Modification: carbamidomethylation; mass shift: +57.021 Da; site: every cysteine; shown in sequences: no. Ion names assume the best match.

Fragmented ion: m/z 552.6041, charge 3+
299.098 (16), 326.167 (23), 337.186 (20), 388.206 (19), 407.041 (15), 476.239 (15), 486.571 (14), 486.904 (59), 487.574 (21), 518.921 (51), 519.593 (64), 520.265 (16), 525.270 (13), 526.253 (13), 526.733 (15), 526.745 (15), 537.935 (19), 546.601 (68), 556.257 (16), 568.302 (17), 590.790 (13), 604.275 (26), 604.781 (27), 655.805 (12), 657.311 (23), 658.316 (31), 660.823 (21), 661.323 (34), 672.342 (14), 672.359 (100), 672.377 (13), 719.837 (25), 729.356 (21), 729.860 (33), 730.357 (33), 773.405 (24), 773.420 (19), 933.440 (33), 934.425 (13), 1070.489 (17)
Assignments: 672.359 -> y6, 546.601 -> parent-18^3, 518.921 -> y13^3, 730.357 -> y12^2 13C2, 729.860 -> y12^2 13C, 933.440 -> y8, 604.781 -> y10^2 13C, 604.275 -> y10^2, 719.837 -> b12^2, 773.405 -> y7, 729.356 -> y12^2, 660.823 -> y11^2, 1070.489 -> y9, 568.302 -> b5-18, 476.239 -> y4, 526.745 -> y9-18^2, 486.571 -> y12^3, 525.270 -> int(HIHH), 526.253 -> int(PVEEA), 590.790 -> b10^2
Plausible peptides:
#1 TPHIHHCTPVEEAK - very high
Modified residues: only the fixed ones; Molecular formula: C71H110N22O22S; Calculated monoisotopic mass: 1654.7886 Da; Mass error: +1.1 ppm; Explained intensity: 56%; Protein: CTCHY-type domain-containing protein (NEF87_002487, A0ABY6HRR0); Residues: 18-31; Taxon: Candidatus Lokiarchaeum; Precursor neutral mass: 1654.790 Da

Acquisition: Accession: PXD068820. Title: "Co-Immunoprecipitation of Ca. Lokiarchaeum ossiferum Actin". The sample derives from Candidatus Lokiarchaeum ossiferum. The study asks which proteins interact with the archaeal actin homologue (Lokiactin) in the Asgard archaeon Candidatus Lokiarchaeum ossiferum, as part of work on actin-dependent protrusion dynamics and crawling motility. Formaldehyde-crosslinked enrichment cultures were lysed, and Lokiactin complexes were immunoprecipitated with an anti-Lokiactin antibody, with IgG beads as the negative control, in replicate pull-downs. The sample: material: formaldehyde-crosslinked cell lysate; treatment: IgG beads (control); extract: immunoprecipitation, on-bead digest. Cleaved with trypsin. Spectra were acquired on timsTOF HT.